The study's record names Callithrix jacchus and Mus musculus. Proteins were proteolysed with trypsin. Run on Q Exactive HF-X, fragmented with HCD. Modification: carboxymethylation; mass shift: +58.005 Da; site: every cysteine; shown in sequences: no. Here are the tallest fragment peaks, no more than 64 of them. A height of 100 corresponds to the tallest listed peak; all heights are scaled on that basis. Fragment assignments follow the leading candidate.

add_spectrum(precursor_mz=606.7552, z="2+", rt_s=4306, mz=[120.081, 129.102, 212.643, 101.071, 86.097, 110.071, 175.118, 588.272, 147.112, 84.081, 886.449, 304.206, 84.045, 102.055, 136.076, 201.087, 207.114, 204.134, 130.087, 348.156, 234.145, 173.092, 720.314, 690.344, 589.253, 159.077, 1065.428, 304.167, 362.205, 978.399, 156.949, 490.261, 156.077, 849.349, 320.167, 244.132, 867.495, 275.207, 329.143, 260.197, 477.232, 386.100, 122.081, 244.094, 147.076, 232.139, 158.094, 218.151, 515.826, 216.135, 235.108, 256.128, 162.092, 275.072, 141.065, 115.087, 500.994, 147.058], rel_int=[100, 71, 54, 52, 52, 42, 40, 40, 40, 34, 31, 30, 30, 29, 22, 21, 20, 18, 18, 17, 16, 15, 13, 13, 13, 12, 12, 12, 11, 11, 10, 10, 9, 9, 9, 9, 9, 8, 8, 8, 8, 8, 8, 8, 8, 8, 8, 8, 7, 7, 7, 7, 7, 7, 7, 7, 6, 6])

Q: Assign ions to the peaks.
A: 175.118 -> y1; 490.261 -> y4; 720.314 -> y6; 849.349 -> y7; 978.399 -> y8; 1065.428 -> y9; 235.108 -> b2; 158.094 -> y1-NH3; 207.114 -> a2; 84.045 -> imm(E-H2O); 102.055 -> imm(E); 120.081 -> imm(F)

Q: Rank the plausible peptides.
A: FSEEDDSVER (0.99)

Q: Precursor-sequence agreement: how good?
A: theoretical_mz=606.7544; error=+1.3 ppm.